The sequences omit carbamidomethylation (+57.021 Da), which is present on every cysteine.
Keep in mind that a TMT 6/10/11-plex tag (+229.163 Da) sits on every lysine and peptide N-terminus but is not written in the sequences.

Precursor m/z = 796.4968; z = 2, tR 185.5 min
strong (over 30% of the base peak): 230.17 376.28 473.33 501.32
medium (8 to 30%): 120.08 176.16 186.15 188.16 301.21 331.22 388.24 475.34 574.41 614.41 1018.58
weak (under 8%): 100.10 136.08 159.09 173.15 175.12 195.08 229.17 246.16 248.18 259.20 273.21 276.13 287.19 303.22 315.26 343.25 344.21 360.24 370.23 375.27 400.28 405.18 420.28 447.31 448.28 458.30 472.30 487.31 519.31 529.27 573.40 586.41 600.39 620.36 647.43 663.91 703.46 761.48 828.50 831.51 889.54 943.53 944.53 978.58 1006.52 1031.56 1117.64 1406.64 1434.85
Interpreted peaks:
ion	m/z
y1 +K	376.28
y2 +V	475.34
y3 +V	574.41
y4 +E	703.46
y5 +Q	831.51
y6 +F	978.58
b1 +T	331.22
b2 +G	388.24
b3 +L	501.32
b4 +L	614.41
b5 +F	761.48
b6 +Q	889.54
b7 +E	1018.58
b8 +V	1117.64
b2-H2O	370.23
a1	303.22
a2	360.24
a3	473.33
a4	586.41
int. FQ	276.13
int. FQE	405.18
immonium F	120.08
tag ion	230.17
Peptide call: TGLLFQEVVK
Reliability: 0.99
Modifications: only the fixed ones | Theoretical neutral mass: 1590.9751 Da | Mass error: +2.5 ppm | Intensity explained: 67% | Bond coverage: 9 of 9 | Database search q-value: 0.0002 | Order taken from the database: none

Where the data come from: Enzyme: trypsin. Fragment spectra were generated by HCD and measured on Q Exactive HF.